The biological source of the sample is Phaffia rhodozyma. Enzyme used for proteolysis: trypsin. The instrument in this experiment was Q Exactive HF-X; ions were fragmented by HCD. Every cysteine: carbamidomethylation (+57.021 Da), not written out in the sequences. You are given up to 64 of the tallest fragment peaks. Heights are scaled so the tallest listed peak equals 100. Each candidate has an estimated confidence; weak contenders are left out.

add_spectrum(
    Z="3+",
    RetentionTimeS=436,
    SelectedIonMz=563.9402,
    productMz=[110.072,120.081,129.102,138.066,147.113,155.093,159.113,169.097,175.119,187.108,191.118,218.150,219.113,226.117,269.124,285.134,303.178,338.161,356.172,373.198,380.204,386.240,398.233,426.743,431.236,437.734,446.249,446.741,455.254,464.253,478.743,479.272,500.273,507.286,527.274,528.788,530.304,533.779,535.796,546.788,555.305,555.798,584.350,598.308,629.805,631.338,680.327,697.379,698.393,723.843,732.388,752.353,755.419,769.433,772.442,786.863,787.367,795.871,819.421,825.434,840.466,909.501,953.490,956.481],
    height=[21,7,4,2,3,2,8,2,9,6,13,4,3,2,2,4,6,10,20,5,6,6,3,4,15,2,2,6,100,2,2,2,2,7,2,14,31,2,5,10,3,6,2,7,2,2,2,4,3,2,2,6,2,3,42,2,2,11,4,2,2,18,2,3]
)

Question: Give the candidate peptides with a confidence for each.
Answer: VSGSTSSQHSTGSTPAAK (prob. 99%)

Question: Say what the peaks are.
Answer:
mz,ion
147.113,y1 +K
218.150,y2 +A
386.240,y4 +PA
631.338,y7 +GST
732.388,y8 +T
819.421,y9 +S
956.481,y10 +H
478.743,y10(2+)
629.805,y13(2+) +SSQ
680.327,y14(2+) +T
723.843,y15(2+) +S
752.353,y16(2+) +G
795.871,y17(2+) +S
187.108,b2 +VS
129.102,y1-H2O
786.863,y17-H2O(2+)
169.097,b2-H2O
226.117,b3-H2O
159.113,a2
110.072,immonium H
787.367,y17-H2O(2+) M+1